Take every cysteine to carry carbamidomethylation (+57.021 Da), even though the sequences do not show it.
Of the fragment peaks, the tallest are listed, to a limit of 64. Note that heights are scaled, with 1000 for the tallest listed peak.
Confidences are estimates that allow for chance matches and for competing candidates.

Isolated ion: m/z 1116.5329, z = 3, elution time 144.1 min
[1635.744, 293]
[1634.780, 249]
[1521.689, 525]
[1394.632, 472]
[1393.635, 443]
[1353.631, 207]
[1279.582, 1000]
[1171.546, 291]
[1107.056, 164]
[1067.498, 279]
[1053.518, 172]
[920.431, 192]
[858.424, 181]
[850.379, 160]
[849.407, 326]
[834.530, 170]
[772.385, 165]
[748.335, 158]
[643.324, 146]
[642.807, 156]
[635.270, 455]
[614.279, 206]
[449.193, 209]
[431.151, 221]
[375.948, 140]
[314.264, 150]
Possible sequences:
1) QAGELDESVLELTSQILGANPDFATLWNCR: 90%
Precursor mass error: -11.1 ppm; Bonds covered: 11 of 29; Protein: Geranylgeranyl transferase type-2 subunit alpha (Rabggta, G3HDD1); Residues: 40-69; Precursor neutral mass: 3346.577 Da; Residues the ladder does not order: Q1-D6, E7-E11, L12-I16, G18-A19, P21-D22, T25-L26, N28-R30
Explained peaks: 449.193 [y3]; 614.279 [b6]; 635.270 [y4]; 849.407 [y6]; 920.431 [y7]; 1067.498 [y8]; 1171.546 [b11]; 1279.582 [y10]; 1393.635 [y11]; 1394.632 [y11 iso1]; 1521.689 [y13]; 1634.780 [y14]

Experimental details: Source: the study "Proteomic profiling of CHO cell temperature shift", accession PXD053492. The origin of the sample is Cricetulus griseus. Experimental condition: strain: CHO-K1 (monoclonal antibody producing); material: cells; medium: SFM-II; treatment: temperature shift to 31 °C. Digestion: trypsin. Run on Orbitrap Eclipse, fragmented with HCD.